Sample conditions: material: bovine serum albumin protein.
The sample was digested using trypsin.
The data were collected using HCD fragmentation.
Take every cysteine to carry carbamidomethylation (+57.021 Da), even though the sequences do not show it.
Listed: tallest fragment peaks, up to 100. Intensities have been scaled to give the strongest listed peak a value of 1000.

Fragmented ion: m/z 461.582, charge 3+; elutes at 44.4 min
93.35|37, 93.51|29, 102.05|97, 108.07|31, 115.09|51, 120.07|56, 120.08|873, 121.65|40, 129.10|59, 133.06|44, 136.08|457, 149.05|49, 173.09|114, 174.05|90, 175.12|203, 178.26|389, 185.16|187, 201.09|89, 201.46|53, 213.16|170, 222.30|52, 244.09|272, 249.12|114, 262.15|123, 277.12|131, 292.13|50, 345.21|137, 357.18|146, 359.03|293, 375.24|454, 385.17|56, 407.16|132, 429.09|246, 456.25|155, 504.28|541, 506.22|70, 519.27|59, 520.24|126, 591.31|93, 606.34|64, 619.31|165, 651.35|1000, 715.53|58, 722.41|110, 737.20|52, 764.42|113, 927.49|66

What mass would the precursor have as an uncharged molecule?
Multiplying (m/z − 1.00728) by 3 gives a neutral mass of 1381.724 Da.

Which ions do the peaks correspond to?
102.05 immonium E
120.08 immonium F
136.08 immonium Y
175.12 y1
185.16 a2
213.16 b2
244.09 int(DQ)
249.12 int(FE-CO)
262.15 y2
277.12 int(FE)
292.13 int(QY)
357.18 int(LDQ)
375.24 y3
407.16 int(DQY)
456.25 b4
504.28 y4
519.27 y8-H2O(2+)
520.24 int(LDQY)
591.31 a5
619.31 b5
651.35 y5
764.42 y6
927.49 y7

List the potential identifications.
1) VLDQYIFELSR (99%)